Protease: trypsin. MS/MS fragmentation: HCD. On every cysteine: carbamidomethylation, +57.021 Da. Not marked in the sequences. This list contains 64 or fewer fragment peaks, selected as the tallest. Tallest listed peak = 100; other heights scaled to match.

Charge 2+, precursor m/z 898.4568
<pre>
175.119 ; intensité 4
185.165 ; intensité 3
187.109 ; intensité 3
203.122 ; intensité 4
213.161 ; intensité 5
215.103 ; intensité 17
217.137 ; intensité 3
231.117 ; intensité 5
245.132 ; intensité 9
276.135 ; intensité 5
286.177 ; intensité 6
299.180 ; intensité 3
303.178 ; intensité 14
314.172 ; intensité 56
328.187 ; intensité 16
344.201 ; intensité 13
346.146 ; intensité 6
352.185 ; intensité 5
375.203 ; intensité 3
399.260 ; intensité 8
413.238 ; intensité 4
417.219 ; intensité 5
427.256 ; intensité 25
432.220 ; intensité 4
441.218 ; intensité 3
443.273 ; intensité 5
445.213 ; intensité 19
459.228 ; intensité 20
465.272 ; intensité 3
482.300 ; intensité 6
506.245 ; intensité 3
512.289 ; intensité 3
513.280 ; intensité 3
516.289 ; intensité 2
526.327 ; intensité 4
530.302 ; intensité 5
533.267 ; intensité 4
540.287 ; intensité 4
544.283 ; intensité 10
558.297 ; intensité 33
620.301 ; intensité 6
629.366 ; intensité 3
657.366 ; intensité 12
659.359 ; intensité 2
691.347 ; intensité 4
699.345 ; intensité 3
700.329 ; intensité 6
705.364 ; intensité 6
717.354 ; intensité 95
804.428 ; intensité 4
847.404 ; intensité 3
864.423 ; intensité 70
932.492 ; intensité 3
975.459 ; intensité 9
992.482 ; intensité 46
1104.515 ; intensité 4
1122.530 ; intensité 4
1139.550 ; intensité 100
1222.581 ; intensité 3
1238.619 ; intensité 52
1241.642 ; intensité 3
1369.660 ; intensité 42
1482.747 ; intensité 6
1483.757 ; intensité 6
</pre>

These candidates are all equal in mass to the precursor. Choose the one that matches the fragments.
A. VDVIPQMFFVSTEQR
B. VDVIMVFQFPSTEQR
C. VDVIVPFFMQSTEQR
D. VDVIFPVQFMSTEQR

Option B, VDVIMVFQFPSTEQR. Count the b and y ions that match: 10 for A, 19 for B, 11 for C and 11 for D.

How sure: near certain, 99%
What each peak is: 175.12 y1, 185.17 int(VI-CO), 187.11 a2, 203.12 int(MV-CO), 213.16 int(VI), 215.10 b2, 217.14 int(IM-CO), 231.12 int(MV), 245.13 int(IM), 276.14 int(FQ), 286.18 a3, 303.18 y2, 314.17 b3, 328.19 int(DVI), 344.20 int(VIM), 375.20 int(VFQ), 399.26 a4, 427.26 b4, 432.22 y3, 443.27 int(VIMV), 459.23 int(DVIM), 506.25 int(MVFQ), 530.30 a5, 533.27 y4, 540.29 b5-H2O, 558.30 b5, 620.30 y5, 629.37 a6, 657.37 b6, 699.35 y6-H2O, 700.33 y6-NH3, 717.35 y6, 804.43 b7, 847.40 y7-NH3, 864.42 y7, 932.49 b8, 975.46 y8-NH3, 992.48 y8, 1122.53 y9-NH3, 1139.55 y9, 1238.62 y10, 1369.66 y11, 1482.75 y12, 1483.76 y12 isotope